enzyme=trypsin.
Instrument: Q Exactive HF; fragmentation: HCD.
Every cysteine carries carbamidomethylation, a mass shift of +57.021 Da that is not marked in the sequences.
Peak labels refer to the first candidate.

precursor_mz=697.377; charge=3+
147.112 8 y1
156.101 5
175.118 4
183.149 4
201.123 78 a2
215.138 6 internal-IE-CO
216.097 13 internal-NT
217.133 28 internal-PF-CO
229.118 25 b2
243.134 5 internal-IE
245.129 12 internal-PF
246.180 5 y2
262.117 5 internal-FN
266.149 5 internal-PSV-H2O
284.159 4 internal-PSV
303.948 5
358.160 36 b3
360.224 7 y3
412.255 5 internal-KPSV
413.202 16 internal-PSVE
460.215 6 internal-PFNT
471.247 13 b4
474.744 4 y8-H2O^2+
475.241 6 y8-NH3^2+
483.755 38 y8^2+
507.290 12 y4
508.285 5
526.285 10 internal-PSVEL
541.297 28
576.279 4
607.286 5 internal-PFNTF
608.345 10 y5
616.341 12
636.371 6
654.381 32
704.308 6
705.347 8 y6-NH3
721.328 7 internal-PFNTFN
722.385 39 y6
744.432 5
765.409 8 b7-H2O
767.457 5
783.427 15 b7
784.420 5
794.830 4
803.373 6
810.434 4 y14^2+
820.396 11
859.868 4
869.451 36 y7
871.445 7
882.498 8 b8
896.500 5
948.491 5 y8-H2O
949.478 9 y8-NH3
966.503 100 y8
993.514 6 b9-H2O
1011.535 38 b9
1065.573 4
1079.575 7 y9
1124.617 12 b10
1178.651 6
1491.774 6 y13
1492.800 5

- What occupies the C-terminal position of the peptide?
  Lysine, K.

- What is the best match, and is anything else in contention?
  DIEIKPSVELPFNTFNVK, 0.99